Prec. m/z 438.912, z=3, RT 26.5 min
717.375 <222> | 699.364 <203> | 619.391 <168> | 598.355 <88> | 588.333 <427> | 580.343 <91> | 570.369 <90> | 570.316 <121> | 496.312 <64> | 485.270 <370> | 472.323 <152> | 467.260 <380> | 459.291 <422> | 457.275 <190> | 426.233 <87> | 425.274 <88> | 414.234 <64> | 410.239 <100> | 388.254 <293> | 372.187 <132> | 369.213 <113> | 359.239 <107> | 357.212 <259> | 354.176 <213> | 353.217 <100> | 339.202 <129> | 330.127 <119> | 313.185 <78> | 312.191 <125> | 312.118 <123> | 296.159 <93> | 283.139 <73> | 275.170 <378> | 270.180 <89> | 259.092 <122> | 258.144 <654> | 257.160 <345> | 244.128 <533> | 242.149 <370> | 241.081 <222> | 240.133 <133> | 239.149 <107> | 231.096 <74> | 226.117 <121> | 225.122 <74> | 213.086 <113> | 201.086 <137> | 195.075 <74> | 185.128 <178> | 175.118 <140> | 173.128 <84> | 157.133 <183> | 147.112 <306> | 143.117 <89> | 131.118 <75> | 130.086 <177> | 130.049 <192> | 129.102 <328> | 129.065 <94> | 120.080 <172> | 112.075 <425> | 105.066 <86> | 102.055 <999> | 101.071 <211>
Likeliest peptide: (+27.99)-SKLAGLEEALQK - moderate; SK(+27.99)LAGLEEALQK - very low
The fragments leave the site open.
Observed mass: 1313.714 Da
Ion assignments for the first candidate: immonium Q 101.071; immonium E 102.055; internal AG 129.065; y1-H2O 129.102; y1-NH3 130.086; y1 147.112; internal LA-CO 157.133; internal LA 185.128; internal EA 201.086; b2-H2O 226.117; internal EE-CO 231.096; internal EE-H2O 241.081; internal LQ 242.149; b2 244.128; y2-H2O 257.160; y2-NH3 258.144; internal EE 259.092; y2 275.170; internal EEA-H2O 312.118; internal ALQ 313.185; internal EEA 330.127; b3-H2O 339.202; b3 357.212; y3 388.254; b4-H2O 410.239; a5 457.275; y4 459.291; b5-H2O 467.260; b5 485.270; b6-H2O 580.343; y5 588.333; b6 598.355; y6-H2O 699.364; y6 717.375

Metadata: Source organism: Mus musculus. Sample details: genotype: wild type; treatment: anti-MCCA antibody pull-down. enzyme=trypsin. Which instrument and fragmentation? Q Exactive and HCD.